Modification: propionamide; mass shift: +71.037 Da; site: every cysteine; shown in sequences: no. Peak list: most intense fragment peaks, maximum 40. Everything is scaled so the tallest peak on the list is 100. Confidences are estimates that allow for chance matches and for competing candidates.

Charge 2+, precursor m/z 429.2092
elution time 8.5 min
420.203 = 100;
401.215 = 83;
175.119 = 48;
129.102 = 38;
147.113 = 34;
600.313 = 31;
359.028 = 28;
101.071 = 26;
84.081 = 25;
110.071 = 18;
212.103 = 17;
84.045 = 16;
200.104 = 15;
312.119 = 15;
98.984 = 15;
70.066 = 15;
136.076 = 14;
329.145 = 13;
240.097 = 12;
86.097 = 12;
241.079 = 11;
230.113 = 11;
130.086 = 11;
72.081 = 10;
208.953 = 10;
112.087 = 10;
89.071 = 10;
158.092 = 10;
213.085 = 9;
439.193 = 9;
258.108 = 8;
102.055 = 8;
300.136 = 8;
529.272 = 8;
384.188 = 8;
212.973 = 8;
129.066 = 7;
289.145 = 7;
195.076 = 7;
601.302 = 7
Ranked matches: {"QEAQPER": "95%"}
Modified residues: none | Theoretical neutral mass: 856.4039 Da | Error: -0.1 ppm | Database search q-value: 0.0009 | Taxon: Bos taurus | Neutral mass: 856.404 Da | Stretches of unproven order: Q1-E2, P5-E6
Ion assignments:
m/z 175.119: y1 +R
m/z 401.215: y3 +PE
m/z 529.272: y4 +Q
m/z 600.313: y5 +A
m/z 258.108: b2 +QE
m/z 329.145: b3 +A
m/z 158.092: y1-NH3
m/z 384.188: y3-NH3
m/z 240.097: b2-H2O
m/z 241.079: b2-NH3
m/z 312.119: b3-NH3
m/z 439.193: b4-H2O
m/z 101.071: a1
m/z 230.113: a2
m/z 420.203: precursor-H2O²⁺
m/z 200.104: int(AQ)
m/z 70.066: imm. P
m/z 84.045: imm. E-H2O
m/z 102.055: imm. E
m/z 112.087: imm. R-NH3

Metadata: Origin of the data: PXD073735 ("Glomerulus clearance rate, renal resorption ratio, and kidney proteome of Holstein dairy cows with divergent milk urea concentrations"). The sample was obtained from Bos taurus. Sample conditions: strain: German Holstein; material: kidney cortex and medulla; medium: total mixed ration, 15% crude protein. Digestion protease: trypsin. Which instrument? Q Exactive HF.